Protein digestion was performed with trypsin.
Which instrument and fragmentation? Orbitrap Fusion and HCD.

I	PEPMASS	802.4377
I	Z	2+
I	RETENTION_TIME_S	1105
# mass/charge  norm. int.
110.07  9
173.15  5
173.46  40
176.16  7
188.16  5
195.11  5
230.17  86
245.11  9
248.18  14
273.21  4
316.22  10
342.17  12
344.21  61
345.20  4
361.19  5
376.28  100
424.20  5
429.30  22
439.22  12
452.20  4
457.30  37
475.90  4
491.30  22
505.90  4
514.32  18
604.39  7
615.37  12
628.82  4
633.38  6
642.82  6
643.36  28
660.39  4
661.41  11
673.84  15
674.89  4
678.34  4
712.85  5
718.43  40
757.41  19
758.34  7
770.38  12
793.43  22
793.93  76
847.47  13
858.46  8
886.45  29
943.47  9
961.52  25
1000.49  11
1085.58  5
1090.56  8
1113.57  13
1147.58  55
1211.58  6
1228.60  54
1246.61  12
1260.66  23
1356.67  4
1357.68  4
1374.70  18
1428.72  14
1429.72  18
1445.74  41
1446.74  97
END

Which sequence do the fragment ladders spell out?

The precursor is at m/z 802.4377, its charge is 2+, and its neutral mass is 1602.861 Da.

Reading from the C-terminal end, the y series starts at water plus a proton (19.018):
y1 376.28: +357.26 = K(+229.16)
y2 491.30: +115.02 = D
y3 604.39: +113.09 = L/I
y4 661.41: +57.02 = G
y5 718.43: +57.02 = G
y6 847.47: +129.04 = E
y7 961.52: +114.05 = N
y8 1090.56: +129.04 = E
y9 1147.58: +57.02 = G
y10 1260.66: +113.08 = L/I
MH+ exceeds the last y ion by 343.21, corresponding to N with the terminal +229.16

b series, N-terminal end first, starting from the mass of a proton (1.007):
b1 344.21: +343.20 = N with the terminal +229.16
b2 457.30: +113.09 = L/I
b3 514.32: +57.02 = G
b4 643.36: +129.04 = E
b5 757.41: +114.05 = N
b6 886.45: +129.04 = E
b7 943.47: +57.02 = G
b8 1000.49: +57.02 = G
b9 1113.57: +113.08 = L/I
b10 1228.60: +115.03 = D
MH+ less water exceeds the last b ion by 357.26, corresponding to K(+229.16)

The peptide that matches is (tmt)-NIGENEGGIDK(tmt), with a calculated mass of 1602.862 Da. Note that the steps do not separate L from I.

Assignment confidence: firm
Assigned peaks:
230.17: cleaved tag
316.22: a1
344.21: b1
376.28: y1
429.30: a2
457.30: b2
491.30: y2
514.32: b3
604.39: y3
615.37: a4
643.36: b4
661.41: y4
718.43: y5
757.41: b5
793.43: prec-H2O^2
793.93: prec-NH3^2
847.47: y6
858.46: a6
886.45: b6
943.47: b7
961.52: y7
1000.49: b8
1085.58: a9
1090.56: y8
1113.57: b9
1147.58: y9
1211.58: b10-NH3
1228.60: b10
1260.66: y10